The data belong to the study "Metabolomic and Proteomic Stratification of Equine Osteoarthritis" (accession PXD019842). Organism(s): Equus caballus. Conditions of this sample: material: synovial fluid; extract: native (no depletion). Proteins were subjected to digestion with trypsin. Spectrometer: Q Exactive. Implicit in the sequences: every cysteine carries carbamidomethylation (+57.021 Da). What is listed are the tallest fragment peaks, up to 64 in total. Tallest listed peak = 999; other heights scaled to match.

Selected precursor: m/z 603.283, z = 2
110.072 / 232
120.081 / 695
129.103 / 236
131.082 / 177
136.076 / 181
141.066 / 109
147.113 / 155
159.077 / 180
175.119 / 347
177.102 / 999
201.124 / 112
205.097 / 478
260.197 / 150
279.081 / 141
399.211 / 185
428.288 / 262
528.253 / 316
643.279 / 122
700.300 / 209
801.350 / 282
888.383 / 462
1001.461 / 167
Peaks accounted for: 175.119 [y1]; 399.211 [y3]; 528.253 [y4]; 643.279 [y5]; 700.300 [y6]; 801.350 [y7]; 888.383 [y8]; 1001.461 [y9]; 205.097 [b2]; 177.102 [a2]; 131.082 [TG-CO internal]; 141.066 [TG-H2O internal]; 159.077 [TG internal]; 201.124 [LS internal]; 110.072 [Imm-H]; 120.081 [Imm-F]
Candidate peptides:
  GFLSTGDEHSR 99%
PTMs: none; Elemental formula: C50H76N16O19; Monoisotopic mass: 1204.5473 Da; Explained intensity: 82%; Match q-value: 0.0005; Organism: Equus caballus; Precursor neutral mass: 1204.551 Da; Cleavage: one end was not made by the enzyme